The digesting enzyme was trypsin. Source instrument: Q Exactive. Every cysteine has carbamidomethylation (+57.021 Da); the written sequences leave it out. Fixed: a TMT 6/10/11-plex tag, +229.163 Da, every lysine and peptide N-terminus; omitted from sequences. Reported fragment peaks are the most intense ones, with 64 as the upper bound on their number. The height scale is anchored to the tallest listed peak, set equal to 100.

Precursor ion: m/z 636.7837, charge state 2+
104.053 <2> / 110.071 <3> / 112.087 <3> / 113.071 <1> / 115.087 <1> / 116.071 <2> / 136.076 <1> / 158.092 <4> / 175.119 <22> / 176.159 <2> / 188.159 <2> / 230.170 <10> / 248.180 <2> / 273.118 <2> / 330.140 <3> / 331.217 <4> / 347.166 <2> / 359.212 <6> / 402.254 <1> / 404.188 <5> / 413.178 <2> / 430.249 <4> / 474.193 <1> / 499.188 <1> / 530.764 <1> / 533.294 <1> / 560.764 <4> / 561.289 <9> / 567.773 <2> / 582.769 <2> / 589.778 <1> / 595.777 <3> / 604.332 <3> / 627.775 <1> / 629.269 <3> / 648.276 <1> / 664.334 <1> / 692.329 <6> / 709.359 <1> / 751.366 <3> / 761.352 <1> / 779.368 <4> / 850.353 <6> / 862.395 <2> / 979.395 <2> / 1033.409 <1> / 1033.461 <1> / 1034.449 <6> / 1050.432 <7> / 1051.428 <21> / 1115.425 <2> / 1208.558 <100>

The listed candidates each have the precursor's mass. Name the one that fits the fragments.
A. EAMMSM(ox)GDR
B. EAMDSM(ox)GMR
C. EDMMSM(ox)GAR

Choose A, EAMMSM(ox)GDR. The matched b and y ions number 7 for A, 4 for B and 2 for C.

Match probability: 99%
Annotation: 104.053 = immonium M | 112.087 = immonium R-NH3 | 158.092 = y1-NH3 | 175.119 = y1 | 230.170 = tag ion | 273.118 = y2-NH3 | 330.140 = y3-NH3 | 331.217 = a1 | 347.166 = y3 | 359.212 = b1 | 402.254 = a2 | 430.249 = b2 | 533.294 = a3 | 561.289 = b3 | 627.775 = precursor-H2O 2+ | 648.276 = y6-CH4SO | 664.334 = a4 | 692.329 = b4 | 751.366 = a5 | 761.352 = b5-H2O | 779.368 = b5 | 850.353 = y8-CH4SO | 862.395 = b6-CH4SO | 1034.449 = b8-CH4SO